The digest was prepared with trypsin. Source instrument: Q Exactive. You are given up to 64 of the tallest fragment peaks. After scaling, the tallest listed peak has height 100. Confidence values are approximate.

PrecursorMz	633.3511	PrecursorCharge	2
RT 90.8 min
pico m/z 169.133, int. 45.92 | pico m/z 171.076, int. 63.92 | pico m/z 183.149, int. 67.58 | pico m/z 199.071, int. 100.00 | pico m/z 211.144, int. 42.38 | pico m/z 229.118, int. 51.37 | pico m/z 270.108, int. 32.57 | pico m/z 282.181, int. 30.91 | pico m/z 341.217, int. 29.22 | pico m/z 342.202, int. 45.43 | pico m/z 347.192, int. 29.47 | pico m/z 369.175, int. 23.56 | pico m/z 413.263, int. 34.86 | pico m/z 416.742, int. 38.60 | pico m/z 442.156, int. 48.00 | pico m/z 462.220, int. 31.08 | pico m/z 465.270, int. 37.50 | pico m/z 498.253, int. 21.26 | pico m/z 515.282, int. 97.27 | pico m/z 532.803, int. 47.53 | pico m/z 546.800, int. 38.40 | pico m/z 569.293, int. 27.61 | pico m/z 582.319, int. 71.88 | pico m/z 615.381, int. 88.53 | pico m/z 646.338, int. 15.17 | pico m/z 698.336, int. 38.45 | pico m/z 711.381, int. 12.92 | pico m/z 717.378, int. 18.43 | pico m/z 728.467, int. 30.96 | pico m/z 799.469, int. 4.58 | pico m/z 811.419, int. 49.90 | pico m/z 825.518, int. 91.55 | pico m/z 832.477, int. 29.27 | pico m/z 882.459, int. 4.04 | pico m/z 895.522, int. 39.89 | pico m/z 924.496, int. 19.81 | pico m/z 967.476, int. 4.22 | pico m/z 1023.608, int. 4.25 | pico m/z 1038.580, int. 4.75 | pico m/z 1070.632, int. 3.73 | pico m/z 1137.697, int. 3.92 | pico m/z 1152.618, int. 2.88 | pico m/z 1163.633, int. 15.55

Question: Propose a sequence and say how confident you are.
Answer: LDLLIEASYTK - near certain, 99%

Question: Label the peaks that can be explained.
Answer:
- 229.118: b(2)
- 811.419: y(7)
- 342.202: b(3)
- 698.336: y(6)
- 569.293: y(5)
- 498.253: y(4)
- 924.496: y(8)
- 1152.618: y(10)